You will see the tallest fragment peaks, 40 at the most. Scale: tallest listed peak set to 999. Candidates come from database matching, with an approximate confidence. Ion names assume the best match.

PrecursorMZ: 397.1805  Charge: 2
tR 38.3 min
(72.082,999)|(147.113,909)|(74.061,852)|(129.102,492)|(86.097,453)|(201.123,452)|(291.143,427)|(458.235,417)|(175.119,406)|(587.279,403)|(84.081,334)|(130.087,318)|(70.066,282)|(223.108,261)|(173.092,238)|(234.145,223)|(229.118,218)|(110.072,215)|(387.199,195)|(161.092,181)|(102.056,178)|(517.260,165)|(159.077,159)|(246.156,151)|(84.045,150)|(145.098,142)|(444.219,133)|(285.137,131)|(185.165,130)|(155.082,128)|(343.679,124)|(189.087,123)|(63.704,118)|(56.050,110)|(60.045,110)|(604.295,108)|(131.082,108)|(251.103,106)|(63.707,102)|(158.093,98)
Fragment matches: y1 = 147.11, b2 = 159.08, y1-H2O = 129.10, y1-NH3 = 130.09, a1 = 74.06, a2 = 131.08, imm. V = 72.08, imm. K-NH3 = 84.08
Top hit: TGDVC(+57.02)NK
Match probability: 0.80
Competing matches: anything else (prob. 0.20)
Observed mass: 792.346 Da

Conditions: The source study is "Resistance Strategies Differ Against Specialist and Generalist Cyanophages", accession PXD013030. Digest: trypsin. Instrument used: Q Exactive. Fragmentation used: HCD.